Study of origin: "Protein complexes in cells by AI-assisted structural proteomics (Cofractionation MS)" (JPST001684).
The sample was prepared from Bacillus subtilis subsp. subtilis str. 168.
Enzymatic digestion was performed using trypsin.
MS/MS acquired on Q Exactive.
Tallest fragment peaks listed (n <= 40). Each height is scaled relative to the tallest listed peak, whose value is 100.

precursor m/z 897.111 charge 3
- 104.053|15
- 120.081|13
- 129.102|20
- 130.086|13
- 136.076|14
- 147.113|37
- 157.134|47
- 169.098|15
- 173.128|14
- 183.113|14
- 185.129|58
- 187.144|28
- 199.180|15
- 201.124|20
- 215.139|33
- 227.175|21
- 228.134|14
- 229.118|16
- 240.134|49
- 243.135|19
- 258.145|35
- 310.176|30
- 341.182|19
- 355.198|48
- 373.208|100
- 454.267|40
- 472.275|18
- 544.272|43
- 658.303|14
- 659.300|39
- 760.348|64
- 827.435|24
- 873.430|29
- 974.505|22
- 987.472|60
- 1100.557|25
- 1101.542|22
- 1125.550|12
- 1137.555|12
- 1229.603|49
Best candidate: VSALTPSTVASDMSIELNLTDGNPEK
Posterior probability: 90%
Modified residues: none | Formula: C113H189N29O44S | Monoisotopic mass: 2688.3164 Da | Backbone bonds with an ion: 11 of 25 | Protein's organism: Bacillus subtilis | Neutral mass: 2688.311 Da | Order taken from the database: V1-A3, L4-T5, P6-I15, G22-N23, P24-E25
Labelled peaks: 147.113 -> y1; 373.208 -> y3; 544.272 -> y5; 659.300 -> y6; 760.348 -> y7; 873.430 -> y8; 987.472 -> y9; 1100.557 -> y10; 1229.603 -> y11; 258.145 -> b3; 472.275 -> b5; 129.102 -> y1-H2O; 130.086 -> y1-NH3; 355.198 -> y3-H2O; 169.098 -> b2-H2O; 240.134 -> b3-H2O; 454.267 -> b5-H2O; 157.134 -> internal AL-CO; 173.128 -> internal TV-CO; 183.113 -> internal TV-H2O; 185.129 -> internal AL; 187.144 -> internal LT-CO; 201.124 -> internal TV; 215.139 -> internal LT; 228.134 -> internal LN; 243.135 -> internal IE; 104.053 -> Imm-M